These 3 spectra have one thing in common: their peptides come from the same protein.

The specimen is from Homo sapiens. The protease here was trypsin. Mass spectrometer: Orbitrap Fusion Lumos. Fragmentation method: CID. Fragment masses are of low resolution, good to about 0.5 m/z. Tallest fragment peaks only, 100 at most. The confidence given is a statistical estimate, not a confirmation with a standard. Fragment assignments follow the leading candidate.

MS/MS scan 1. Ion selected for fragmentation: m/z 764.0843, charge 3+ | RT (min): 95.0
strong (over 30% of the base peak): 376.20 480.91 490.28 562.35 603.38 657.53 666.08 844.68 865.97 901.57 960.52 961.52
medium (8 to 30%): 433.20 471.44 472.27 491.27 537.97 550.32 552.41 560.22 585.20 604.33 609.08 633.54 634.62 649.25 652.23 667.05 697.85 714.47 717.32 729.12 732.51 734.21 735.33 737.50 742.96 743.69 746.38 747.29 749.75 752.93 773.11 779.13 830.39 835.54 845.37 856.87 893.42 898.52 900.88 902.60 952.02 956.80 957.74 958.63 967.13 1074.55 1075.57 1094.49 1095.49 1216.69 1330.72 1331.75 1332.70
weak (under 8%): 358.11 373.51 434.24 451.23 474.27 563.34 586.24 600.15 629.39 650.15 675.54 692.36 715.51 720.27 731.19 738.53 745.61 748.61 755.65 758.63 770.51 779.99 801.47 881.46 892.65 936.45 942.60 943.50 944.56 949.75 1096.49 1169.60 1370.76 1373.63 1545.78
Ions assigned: 376.20 (y1 +K(+229.16)) | 490.28 (y2 +N) | 603.38 (y3 +L) | 960.52 (y6 +PEM) | 480.91 (y6^2) | 1074.55 (y7 +N) | 537.97 (y7^2) | 773.11 (y11^2) | 952.02 (y12^2 +K(+229.16)) | 746.38 (b4) | 552.41 (b7^2 +PME) | 1216.69 (b8 +I) | 609.08 (b8^2) | 1330.72 (b9 +N) | 666.08 (b9^2) | 714.47 (b10^2 +P) | 779.13 (b11^2 +E) | 844.68 (b12^2 +M) | 900.88 (b13^2 +L) | 1169.60 (y8-18) | 835.54 (b12-18^2) | 491.27 (y2 13C) | 604.33 (y3 13C) | 961.52 (y6 13C) | 1075.57 (y7 13C)
Peptide call: M(+15.99)QLK(+229.16)PMEINPEMLNK(+229.16) [98%]

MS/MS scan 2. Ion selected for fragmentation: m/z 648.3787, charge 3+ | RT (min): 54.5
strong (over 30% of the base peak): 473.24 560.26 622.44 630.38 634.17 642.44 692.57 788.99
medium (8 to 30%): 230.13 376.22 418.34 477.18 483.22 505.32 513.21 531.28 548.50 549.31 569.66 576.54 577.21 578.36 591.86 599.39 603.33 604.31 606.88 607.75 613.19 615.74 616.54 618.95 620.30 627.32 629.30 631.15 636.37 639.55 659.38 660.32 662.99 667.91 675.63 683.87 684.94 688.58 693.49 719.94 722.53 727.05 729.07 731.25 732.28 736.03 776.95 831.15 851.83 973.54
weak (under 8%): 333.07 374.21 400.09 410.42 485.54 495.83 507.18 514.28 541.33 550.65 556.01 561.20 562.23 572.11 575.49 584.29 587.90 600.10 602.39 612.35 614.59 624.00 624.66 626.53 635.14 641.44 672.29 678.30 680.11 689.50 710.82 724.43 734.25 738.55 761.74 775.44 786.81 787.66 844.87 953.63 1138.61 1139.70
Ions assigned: 376.22 (y1 +K(+229.16)) | 473.24 (y2 +P) | 560.26 (y3 +S) | 659.38 (y4 +V) | 973.54 (y7 +GQE) | 722.53 (y9^2 +LK(+229.16)) | 851.83 (y11^2 +EE) | 613.19 (b5) | 578.36 (b8^2 +K(+229.16)GQ) | 692.57 (b10^2 +EV) | 736.03 (b11^2 +S) | 641.44 (y4-18) | 483.22 (b4-17) | 727.05 (b11-18^2) | 634.17 (b9-18^2 or b9-17^2) | 642.44 (precursor-18^3) | 561.20 (y3 13C) | 660.32 (y4 13C)
Peptide call: QIEELK(+229.16)GQEVSPK(+229.16) [99%]

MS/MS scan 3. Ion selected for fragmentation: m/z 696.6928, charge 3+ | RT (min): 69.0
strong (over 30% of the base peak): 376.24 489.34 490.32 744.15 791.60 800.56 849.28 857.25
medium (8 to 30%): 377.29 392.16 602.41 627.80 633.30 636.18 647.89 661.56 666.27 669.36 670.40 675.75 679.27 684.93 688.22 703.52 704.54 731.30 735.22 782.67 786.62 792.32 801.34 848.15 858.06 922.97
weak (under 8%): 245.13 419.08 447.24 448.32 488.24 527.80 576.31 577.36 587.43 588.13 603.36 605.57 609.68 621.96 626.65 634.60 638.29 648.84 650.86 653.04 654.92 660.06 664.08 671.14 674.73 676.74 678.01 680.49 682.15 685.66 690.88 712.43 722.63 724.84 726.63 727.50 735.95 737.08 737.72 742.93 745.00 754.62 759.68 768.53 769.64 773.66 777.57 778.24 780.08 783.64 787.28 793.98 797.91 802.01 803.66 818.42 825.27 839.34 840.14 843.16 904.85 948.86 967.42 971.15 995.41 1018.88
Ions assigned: 376.24 (y1 +K(+229.16)) | 489.34 (y2 +L) | 602.41 (y3 +L) | 703.52 (y4 +T) | 818.42 (y5 +D) | 849.28 (y14^2) | 922.97 (y15^2 +F) | 647.89 (y16^3 +P) | 392.16 (b3 +M(+15.99)PF) | 839.34 (b7) | 967.42 (b9 +GA) | 636.18 (b12^2 +SSE) | 744.15 (b14^2 +DT) | 857.25 (b16^2 +LL) | 791.60 (y13-18^2 or b15-18^2) | 800.56 (y13^2 or b15^2) | 377.29 (y1 13C) | 490.32 (y2 13C) | 603.36 (y3 13C) | 840.14 (b7 13C)
Peptide call: M(+15.99)PFPVNHGASSEDTLLK(+229.16) [99%]

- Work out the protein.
  Ubiquitin carboxyl-terminal hydrolase isozyme L1 (UCHL1, P09936).

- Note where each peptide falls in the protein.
  MQLKPMEINPEMLNK (1-15), QIEELKGQEVSPK (66-78), MPFPVNHGASSEDTLLK (179-195).

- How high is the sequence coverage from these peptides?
  covered=45; length=223 residues; coverage=20%